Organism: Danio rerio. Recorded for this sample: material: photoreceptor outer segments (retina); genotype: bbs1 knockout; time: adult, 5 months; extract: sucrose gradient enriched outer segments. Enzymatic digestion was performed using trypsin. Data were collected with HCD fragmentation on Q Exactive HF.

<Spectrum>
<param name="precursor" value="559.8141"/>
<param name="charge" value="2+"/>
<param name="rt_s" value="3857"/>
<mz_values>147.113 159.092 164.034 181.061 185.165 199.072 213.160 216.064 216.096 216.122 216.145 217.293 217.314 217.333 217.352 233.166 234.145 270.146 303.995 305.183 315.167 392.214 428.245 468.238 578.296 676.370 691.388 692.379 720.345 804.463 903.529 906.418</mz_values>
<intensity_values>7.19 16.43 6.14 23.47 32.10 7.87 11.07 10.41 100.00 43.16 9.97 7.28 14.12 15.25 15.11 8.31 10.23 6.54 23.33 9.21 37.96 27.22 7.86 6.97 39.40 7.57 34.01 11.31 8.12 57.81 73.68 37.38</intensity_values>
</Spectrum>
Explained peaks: 147.113: y_1+ +K, 234.145: y_2+ +S, 305.183: y_3+ +A, 392.214: y_4+ +S, 578.296: y_5+ +W, 691.388: y_6+ +L, 804.463: y_7+ +L, 903.529: y_8+ +V, 216.096: b_2+ +SQ, 315.167: b_3+ +V, 428.245: b_4+ +L, 199.072: b_2-NH3+, 185.165: VL-CO internal, 213.160: VL internal, 159.092: immonium W
Top candidate: SQVLLWSASK [0.99]
Modified residues: none; Molecular formula: C51H83N13O15; Calculated mass: 1117.6132 Da; Error: +0.4 ppm; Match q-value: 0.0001; Protein's organism: Danio rerio; Precursor neutral mass: 1117.614 Da; Stretches of unproven order: S1-Q2